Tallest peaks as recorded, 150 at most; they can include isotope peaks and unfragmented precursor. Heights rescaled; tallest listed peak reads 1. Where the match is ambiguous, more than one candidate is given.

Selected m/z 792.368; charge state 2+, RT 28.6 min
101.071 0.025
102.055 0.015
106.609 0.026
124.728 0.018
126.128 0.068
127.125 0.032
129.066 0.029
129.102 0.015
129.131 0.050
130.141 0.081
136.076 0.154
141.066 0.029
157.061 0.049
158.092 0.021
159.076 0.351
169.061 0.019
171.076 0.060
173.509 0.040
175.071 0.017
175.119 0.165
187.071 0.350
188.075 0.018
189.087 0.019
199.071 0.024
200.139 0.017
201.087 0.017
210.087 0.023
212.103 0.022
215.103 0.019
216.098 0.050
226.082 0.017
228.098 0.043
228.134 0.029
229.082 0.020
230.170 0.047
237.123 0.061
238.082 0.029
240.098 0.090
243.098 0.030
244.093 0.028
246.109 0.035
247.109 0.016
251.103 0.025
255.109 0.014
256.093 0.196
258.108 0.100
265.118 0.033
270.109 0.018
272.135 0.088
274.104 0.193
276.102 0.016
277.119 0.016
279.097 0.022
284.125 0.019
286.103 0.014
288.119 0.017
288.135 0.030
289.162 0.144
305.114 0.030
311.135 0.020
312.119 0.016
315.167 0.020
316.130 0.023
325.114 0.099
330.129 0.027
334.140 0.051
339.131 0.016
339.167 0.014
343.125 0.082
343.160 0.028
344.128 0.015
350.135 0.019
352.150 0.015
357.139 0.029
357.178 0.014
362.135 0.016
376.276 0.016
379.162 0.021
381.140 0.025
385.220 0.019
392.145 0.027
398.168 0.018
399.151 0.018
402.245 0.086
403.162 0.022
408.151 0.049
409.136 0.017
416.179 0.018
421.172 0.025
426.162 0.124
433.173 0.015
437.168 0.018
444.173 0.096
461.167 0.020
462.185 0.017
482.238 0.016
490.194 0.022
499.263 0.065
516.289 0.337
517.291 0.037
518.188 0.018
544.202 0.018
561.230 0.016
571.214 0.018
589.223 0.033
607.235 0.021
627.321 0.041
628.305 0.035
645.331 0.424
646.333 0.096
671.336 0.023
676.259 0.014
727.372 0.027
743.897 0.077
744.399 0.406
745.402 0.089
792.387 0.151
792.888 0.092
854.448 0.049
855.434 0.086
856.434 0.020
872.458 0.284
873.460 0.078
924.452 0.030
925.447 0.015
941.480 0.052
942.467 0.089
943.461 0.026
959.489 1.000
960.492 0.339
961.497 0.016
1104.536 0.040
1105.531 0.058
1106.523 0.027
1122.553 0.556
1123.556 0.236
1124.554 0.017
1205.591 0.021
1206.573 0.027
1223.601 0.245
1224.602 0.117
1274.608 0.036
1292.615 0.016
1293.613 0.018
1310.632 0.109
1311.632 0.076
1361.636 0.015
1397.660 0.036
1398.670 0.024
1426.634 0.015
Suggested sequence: DASSTYSQVENLNR (prob. 0.99)
Chemical formula: C64H102N20O27; Monoisotopic mass: 1582.7223 Da; Order not shown by the fragments: D1-A2
Fragment annotation: 101.071 imm Q | 102.055 imm E | 126.128 reporter | 127.125 reporter | 129.131 reporter | 130.141 reporter | 136.076 imm Y | 157.061 int. SS-H2O | 158.092 y1-NH3 | 159.076 a2 | 169.061 b2-H2O | 171.076 int. ST-H2O | 175.071 int. SS | 175.119 y1 | 187.071 b2 | 188.075 b2+i | 189.087 int. ST | 200.139 int. QV-CO | 216.098 int. SQ | 226.082 int. EN-H2O | 228.134 int. QV | 237.123 int. TY-CO | 244.093 int. EN | 246.109 a3 | 247.109 int. TY-H2O | 251.103 int. YS | 256.093 b3-H2O | 265.118 int. TY | 272.135 y2-NH3 | 274.104 b3 | 289.162 y2 | 315.167 int. SQV | 334.140 int. STY-H2O | 339.167 int. QVE-H2O | 343.125 b4-H2O | 343.160 int. VEN | 344.128 b4-H2O+i | 352.150 int. STY | 357.178 int. QVE | 379.162 int. YSQ | 385.220 y3-NH3 | 402.245 y3 | 444.173 b5-H2O | 462.185 b5 | 499.263 y4-NH3 | 516.289 y4 | 517.291 y4+i | 607.235 b6-H2O | 627.321 y5-H2O | 628.305 y5-NH3 | 645.331 y5 | 646.333 y5+i | 727.372 y6-NH3 | 744.399 y6 | 745.402 y6+i | 854.448 y7-H2O | 855.434 y7-NH3 | 856.434 y7-NH3+i | 872.458 y7 | 873.460 y7+i | 941.480 y8-H2O | 942.467 y8-NH3 | 959.489 y8 | 960.492 y8+i | 961.497 y8+2i | 1104.536 y9-H2O | 1105.531 y9-NH3 | 1122.553 y9 | 1123.556 y9+i | 1124.554 y9+2i | 1205.591 y10-H2O | 1206.573 y10-NH3 | 1223.601 y10 | 1224.602 y10+i | 1292.615 y11-H2O | 1293.613 y11-NH3 | 1310.632 y11 | 1311.632 y11+i | 1397.660 y12 | 1398.670 y12+i

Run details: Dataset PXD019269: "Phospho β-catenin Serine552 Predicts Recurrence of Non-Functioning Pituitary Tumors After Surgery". The sample under study is from Homo sapiens. Recorded for this sample: material: pituitary tumour tissue; clinical group: non-functioning pituitary tumour; extract: TiO2 phosphopeptide enrichment; tmt channels: non-invasive/non-recurrent (126), invasive (127, 129), recurrent (130); fraction: bRPLC fraction 8. The peptides result from digestion with trypsin. For these measurements the instrument was LTQ Orbitrap and fragmentation was done by HCD.